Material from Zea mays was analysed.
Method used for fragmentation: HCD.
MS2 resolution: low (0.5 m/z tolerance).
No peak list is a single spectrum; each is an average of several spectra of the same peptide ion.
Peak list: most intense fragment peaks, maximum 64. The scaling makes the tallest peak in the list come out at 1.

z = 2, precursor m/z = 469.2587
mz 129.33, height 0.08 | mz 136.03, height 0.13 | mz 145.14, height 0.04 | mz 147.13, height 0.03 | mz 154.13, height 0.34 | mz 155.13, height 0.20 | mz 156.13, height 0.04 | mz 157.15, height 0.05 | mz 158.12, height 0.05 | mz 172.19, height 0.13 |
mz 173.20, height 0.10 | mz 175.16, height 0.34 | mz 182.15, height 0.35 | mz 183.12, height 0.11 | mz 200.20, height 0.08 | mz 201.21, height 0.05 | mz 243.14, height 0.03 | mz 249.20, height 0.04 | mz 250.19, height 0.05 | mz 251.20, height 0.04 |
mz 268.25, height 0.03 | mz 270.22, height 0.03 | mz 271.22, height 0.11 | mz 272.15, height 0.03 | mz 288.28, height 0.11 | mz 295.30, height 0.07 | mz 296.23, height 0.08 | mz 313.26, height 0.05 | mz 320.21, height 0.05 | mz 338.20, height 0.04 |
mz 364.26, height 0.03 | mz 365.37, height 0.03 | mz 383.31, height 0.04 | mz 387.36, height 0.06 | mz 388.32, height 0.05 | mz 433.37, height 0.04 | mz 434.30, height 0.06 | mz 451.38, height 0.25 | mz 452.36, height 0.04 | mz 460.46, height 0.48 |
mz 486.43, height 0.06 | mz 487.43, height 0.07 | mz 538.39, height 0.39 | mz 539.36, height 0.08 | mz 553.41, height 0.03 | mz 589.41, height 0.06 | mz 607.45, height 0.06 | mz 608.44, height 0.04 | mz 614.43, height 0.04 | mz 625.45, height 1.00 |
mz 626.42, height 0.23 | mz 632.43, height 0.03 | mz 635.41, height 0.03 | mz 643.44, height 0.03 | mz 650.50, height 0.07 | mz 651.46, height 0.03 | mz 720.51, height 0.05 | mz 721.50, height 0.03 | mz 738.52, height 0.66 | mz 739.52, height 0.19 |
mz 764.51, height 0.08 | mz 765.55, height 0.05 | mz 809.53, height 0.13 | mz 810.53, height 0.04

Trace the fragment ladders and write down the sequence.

The 2+ precursor ion, m/z 469.2587, has neutral mass 936.503 Da.

The y ladder begins at 19.018 (water plus a proton) and is read from the C-terminus:
y1 175.16: +156.14 = R
y2 288.28: +113.12 = L/I
y3 451.38: +163.10 = Y
y4 538.39: +87.01 = S
y5 625.45: +87.06 = S
y6 738.52: +113.07 = L/I
y7 809.53: +71.01 = A
Delta (MH+ - last y): 127.98 = K/Q

b ladder, read from the N-terminal end, beginning with a proton (1.007):
b2 200.20: +199.19 = tentatively A + K/Q, order unknown
b3 313.26: +113.06 = L/I
b5 487.43: +174.17 = tentatively A + C, or S + S, order unknown
b6 650.50: +163.07 = Y
End of the b ladder to MH+ - H2O: 269.00 = tentatively L/I + R, order unknown

We match the spectrum to QALSSYIR, calculated mass 936.503 Da. The steps do not tell L from I or K from Q, so the letters chosen there are not shown by the ladders.

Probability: 0.99
Matched peaks: 136.03 is Y immonium, 172.19 is a2, 175.16 is y1, 182.15 is b2-H2O, 200.20 is b2, 271.22 is y2-NH3, 288.28 is y2, 295.30 is b3-H2O, 296.23 is b3-NH3, 313.26 is b3, 383.31 is b4-NH3, 433.37 is y3-H2O, 434.30 is y3-NH3, 451.38 is y3, 452.36 is y3 M+1, 460.46 is precursor-H2O 2+, 487.43 is b5, 538.39 is y4, 539.36 is y4 M+1, 607.45 is y5-H2O, 625.45 is y5, 626.42 is y5 M+1, 632.43 is b6-H2O, 650.50 is b6, 651.46 is b6 M+1, 720.51 is y6-H2O, 738.52 is y6, 739.52 is y6 M+1, 809.53 is y7, 810.53 is y7 M+1